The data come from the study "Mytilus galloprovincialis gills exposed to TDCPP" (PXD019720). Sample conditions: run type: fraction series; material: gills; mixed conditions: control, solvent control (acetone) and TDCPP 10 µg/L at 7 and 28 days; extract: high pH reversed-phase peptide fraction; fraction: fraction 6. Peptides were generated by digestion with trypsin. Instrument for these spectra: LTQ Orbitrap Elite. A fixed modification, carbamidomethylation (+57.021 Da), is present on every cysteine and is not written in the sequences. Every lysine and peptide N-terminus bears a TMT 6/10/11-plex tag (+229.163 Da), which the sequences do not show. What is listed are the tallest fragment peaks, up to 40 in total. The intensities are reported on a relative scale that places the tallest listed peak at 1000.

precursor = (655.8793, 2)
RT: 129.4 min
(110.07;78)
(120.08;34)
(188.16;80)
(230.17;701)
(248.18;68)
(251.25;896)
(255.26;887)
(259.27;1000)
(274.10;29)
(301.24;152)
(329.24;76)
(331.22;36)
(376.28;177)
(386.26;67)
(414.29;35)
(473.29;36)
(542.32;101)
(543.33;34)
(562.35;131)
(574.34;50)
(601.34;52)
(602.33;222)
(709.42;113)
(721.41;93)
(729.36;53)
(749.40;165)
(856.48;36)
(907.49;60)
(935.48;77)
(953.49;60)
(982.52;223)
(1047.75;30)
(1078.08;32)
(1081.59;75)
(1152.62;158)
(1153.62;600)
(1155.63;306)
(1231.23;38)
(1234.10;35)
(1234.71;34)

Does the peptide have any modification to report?
Modifications to report: none.

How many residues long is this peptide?
Residues: 7.

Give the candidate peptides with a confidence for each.
VGSEFWK - 99%

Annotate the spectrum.
120.08: Imm-F; 230.17: cleaved tag; 274.10: GSE internal; 301.24: a1; 329.24: b1; 376.28: y1; 386.26: b2; 473.29: b3; 562.35: y2; 574.34: a4; 602.33: b4; 709.42: y3; 721.41: a5; 749.40: b5; 907.49: y5-H2O; 935.48: b6; 982.52: y6

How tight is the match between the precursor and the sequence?
With a calculated m/z of 655.8791, the error comes to +0.3 ppm.

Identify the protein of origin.
MYCBP-associated protein (MGAL_10B006969, A0A8B6BIY8), residues 274 to 280; it is shared, with other genes numbering 1.

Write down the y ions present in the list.
y1, y2, y3 and y6.

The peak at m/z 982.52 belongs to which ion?
The peak at m/z 982.52 is assigned to y6, which represents the last 6 residues (GSEFWK), charge 1+.